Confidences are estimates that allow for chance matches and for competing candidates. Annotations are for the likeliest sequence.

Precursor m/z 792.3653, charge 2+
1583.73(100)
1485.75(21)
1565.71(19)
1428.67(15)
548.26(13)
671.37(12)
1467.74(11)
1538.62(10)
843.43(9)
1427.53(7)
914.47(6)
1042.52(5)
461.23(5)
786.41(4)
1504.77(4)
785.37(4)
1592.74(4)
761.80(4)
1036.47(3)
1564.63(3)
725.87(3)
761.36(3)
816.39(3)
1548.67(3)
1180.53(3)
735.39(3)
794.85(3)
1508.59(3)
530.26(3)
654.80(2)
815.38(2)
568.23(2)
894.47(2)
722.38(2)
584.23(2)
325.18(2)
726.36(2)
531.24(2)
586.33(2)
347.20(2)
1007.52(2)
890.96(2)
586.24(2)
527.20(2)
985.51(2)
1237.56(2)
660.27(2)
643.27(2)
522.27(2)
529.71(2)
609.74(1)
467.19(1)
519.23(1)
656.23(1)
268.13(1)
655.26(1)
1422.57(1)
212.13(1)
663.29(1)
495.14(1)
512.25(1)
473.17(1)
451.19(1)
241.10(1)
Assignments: 347.20 [y3], 671.37 [y6], 1036.47 [y9], 1180.53 [y11], 461.23 [b5], 548.26 [b6], 1237.56 [b12], 654.80 [b13++], 530.26 [b6-H2O], 531.24 [b6-NH3], 815.38 [b9-H3PO4], 1583.73 [precursor]
Rank 1: KSSTGSPTS[Phospho]PINAEK
Certainty: 60%
Precursor neutral mass: 1582.716 Da

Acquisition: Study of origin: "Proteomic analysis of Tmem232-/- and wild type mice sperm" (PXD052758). The biological source of the sample is Mus musculus. Experimental condition: material: sperm from caudal epididymis; time: 8 weeks old; multiplexed genotypes: Tmem232 knockout and wild type. Proteolysis was carried out with trypsin. Analysis was carried out on timsTOF Pro. Multiply charged fragments may be listed at their singly charged m/z, since the data were charge-deconvoluted.